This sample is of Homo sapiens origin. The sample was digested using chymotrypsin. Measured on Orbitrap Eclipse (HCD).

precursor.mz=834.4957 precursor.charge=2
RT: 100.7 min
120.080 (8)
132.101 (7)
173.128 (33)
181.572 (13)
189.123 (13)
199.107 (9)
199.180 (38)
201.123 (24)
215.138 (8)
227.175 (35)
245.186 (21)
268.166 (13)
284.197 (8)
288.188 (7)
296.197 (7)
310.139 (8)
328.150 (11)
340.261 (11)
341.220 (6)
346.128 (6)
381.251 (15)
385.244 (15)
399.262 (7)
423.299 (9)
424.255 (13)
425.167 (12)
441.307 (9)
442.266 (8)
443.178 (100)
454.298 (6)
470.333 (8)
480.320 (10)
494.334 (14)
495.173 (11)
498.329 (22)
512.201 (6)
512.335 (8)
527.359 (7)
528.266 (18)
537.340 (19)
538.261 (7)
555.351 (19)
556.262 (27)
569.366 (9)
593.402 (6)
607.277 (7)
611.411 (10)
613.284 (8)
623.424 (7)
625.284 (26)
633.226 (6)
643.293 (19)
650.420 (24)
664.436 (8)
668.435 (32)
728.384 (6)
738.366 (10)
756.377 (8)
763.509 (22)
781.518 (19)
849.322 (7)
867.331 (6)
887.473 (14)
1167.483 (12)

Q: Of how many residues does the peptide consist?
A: It contains 16 residues.

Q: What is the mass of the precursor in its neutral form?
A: 1666.977 Da; that is (m/z − 1.00728) times 2.

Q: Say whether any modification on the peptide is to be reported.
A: No modifications to list.

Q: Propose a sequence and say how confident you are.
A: LILTAVGLPTEDISLL
Certainty: confident, 99%

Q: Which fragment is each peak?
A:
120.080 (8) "?"
132.101 (7) "y1"
173.128 (33) "?"
181.572 (13) "?"
189.123 (13) "?"
199.107 (9) "?"
199.180 (38) "a2"
201.123 (24) "?"
215.138 (8) "?"
227.175 (35) "b2"
245.186 (21) "y2"
268.166 (13) "internal-GLP"
284.197 (8) "?"
288.188 (7) "?"
296.197 (7) "?"
310.139 (8) "internal-PTE-H2O"
328.150 (11) "internal-PTE"
340.261 (11) "b3"
341.220 (6) "internal-AVGL"
346.128 (6) "?"
381.251 (15) "?"
385.244 (15) "internal-LTAV"
399.262 (7) "internal-ILTA"
423.299 (9) "b4-H2O"
424.255 (13) "?"
425.167 (12) "?"
441.307 (9) "b4"
442.266 (8) "?"
443.178 (100) "internal-PTED"
454.298 (6) "?"
470.333 (8) "?"
480.320 (10) "?"
494.334 (14) "b5-H2O"
495.173 (11) "?"
498.329 (22) "?"
512.201 (6) "?"
512.335 (8) "?"
527.359 (7) "?"
528.266 (18) "?"
537.340 (19) "?"
538.261 (7) "?"
555.351 (19) "?"
556.262 (27) "internal-PTEDI"
569.366 (9) "?"
593.402 (6) "b6-H2O"
607.277 (7) "?"
611.411 (10) "b6"
613.284 (8) "?"
623.424 (7) "?"
625.284 (26) "?"
633.226 (6) "?"
643.293 (19) "internal-PTEDIS"
650.420 (24) "b7-H2O"
664.436 (8) "?"
668.435 (32) "b7"
728.384 (6) "?"
738.366 (10) "?"
756.377 (8) "?"
763.509 (22) "b8-H2O"
781.518 (19) "b8"
849.322 (7) "?"
867.331 (6) "?"
887.473 (14) "y8"
1167.483 (12) "?"